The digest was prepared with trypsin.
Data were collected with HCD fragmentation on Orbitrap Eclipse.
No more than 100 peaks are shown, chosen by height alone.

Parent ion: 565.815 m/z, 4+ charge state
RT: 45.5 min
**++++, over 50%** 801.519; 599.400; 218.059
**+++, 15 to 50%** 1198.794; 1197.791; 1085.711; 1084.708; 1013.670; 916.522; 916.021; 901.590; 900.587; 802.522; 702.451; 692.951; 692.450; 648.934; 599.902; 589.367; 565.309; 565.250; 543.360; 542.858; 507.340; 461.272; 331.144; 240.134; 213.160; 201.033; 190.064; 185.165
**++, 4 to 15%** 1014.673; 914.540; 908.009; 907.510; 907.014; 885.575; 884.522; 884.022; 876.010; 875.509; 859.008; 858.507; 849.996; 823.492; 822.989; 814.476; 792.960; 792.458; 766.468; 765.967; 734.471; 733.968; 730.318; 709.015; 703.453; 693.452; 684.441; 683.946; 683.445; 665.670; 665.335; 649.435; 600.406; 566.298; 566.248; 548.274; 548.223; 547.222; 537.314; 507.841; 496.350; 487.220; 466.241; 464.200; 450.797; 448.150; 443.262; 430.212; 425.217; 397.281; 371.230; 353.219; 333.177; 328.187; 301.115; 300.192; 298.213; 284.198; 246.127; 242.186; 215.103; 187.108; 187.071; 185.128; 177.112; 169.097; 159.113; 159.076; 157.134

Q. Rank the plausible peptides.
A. GC(+57.02)IVDANM(+15.99)SVLALVVLKKGEK
How sure: 99%
Other candidates: n/a

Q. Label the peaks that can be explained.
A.
218.059	b2
599.400	y11^2
801.519	y7
900.587	y8
692.450	y13^2
331.144	b3
185.165	internal IV-28
702.451	y6
599.902	y11^2 iso1
692.951	y13^2 iso1
1084.708	y10
542.858	y10^2
1013.670	y9
1197.791	y11
648.934	y12^2
589.367	y5
901.590	y8 iso1
190.064	a2
916.021	y17^2
461.272	y4
213.160	internal IV
802.522	y7 iso1
1085.711	y10 iso1
916.522	y17^2 iso1
543.360	y10^2 iso1
1198.794	y11 iso1
507.340	y9^2
333.177	y3
215.103	internal VD
185.128	internal LA
765.967	y14^2
187.108	internal SV
298.213	internal LAL
907.510	y17-17^2
1014.673	y9 iso1
908.009	y17-17^2 iso1
430.212	b4
284.198	internal VLA
683.445	y13-18^2
730.318	b7
693.452	y13^2 iso2
371.230	internal SVLA
649.435	y12^2 iso1
766.468	y14^2 iso1
884.022	y17-64^2
822.989	y15^2
703.453	y6 iso1
450.797	y8^2
157.134	internal LA-28
884.522	y17-64^2 iso1
328.187	internal IVD
448.150	internal DANM(+15.99)
858.507	y16^2
301.115	internal DAN
397.281	internal VLAL
300.192	internal SVL
159.076	internal DA-28
859.008	y16^2 iso1
169.097	internal SV-18
849.996	y16-17^2
600.406	y11^2 iso2
823.492	y15^2 iso1
683.946	y13-18^2 iso1
907.014	y17-18^2
733.968	y14-64^2
159.113	internal SV-28
187.071	internal DA
443.262	y4-18
684.441	y13-18^2 iso2
734.471	y14-64^2 iso1
242.186	internal LK
507.841	y9^2 iso1
814.476	y15-17^2

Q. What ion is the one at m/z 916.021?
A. m/z 916.021 is labelled y17^2, which refers to the last 17 residues (DANMSVLALVVLKKGEK), charge 2+.